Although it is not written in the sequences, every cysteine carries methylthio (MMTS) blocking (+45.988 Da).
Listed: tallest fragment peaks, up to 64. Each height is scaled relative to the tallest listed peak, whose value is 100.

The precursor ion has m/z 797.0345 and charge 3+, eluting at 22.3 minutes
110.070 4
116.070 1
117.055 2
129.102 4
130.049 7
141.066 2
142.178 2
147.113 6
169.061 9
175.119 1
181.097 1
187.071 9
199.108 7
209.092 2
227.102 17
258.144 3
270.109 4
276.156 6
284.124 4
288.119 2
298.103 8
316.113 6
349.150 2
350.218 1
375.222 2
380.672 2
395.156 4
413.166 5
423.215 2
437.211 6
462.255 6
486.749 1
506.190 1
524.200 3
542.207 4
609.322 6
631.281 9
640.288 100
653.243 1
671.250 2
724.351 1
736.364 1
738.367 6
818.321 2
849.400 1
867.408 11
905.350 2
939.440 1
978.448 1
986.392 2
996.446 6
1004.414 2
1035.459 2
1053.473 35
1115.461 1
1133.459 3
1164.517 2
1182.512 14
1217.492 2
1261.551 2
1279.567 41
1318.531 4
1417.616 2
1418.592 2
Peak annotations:
175.12	y1
724.35	y6
939.44	y8
1217.49	y10
1318.53	y11
1417.62	y12
350.22	b3
736.36	b7
437.21	b8^2
486.75	b9^2
110.07	imm. H
Rank 1: VLHEAEGHVVTCETNTGEVYR
Probability: 90%
PTMs: only the fixed ones; Chemical formula: C100H157N29O35S2; Calculated mass: 2388.0838 Da; Explained intensity: 6%; Cleavages seen: 9 of 20; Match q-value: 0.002; Measured neutral mass: 2388.082 Da; Order not fixed by the main ion series: V1-H3, E4-G7, C12-E13, T14-N15, T16-Y20

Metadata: The protein sample was treated with trypsin for digestion. Instrument and fragmentation method: Orbitrap Exploris 480, HCD.